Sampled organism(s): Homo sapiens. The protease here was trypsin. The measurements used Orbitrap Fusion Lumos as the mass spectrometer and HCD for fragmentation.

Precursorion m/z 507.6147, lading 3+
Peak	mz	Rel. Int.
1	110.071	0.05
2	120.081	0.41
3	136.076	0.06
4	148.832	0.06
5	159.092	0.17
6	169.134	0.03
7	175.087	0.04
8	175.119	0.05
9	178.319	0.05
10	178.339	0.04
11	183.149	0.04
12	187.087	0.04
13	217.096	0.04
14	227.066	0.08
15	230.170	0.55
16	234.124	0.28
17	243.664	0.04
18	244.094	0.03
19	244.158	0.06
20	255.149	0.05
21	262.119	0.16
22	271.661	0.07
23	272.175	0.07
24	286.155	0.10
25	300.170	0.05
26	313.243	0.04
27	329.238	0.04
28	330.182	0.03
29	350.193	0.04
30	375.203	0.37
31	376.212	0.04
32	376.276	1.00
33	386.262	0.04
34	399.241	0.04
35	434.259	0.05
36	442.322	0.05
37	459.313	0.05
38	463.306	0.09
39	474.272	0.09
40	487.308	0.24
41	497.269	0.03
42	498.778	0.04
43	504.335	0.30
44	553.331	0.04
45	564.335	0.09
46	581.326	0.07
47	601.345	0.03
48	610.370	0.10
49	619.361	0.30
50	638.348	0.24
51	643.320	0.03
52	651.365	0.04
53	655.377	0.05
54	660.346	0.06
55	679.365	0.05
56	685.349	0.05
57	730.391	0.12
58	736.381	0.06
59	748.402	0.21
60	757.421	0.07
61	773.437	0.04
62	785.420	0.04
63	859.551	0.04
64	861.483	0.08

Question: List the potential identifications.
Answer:
1) NFIVWLEDQK[TMT6plex] (almost certain, 99%)

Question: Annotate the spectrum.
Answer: 120.081: Imm-F, 159.092: Imm-W, 230.170: cleaved tag, 234.124: a2, 244.094: internal DQ, 244.158: y2-NH3++, 262.119: b2, 272.175: internal WL-CO, 286.155: internal VW, 300.170: internal WL, 375.203: b3, 376.276: y1, 399.241: internal IVW, 474.272: b4, 487.308: y2-NH3, 504.335: y2, 601.345: y3-H2O, 619.361: y3, 643.320: b5-NH3, 660.346: b5, 730.391: y4-H2O, 748.402: y4, 773.437: b6, 861.483: y5

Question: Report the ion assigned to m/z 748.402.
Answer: The ion y4 accounts for m/z 748.402: the last 4 residues (EDQK), charge 1+.

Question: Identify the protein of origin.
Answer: RNA transcription, translation and transport factor protein (RTRAF, Q9Y224), residues 27 to 36.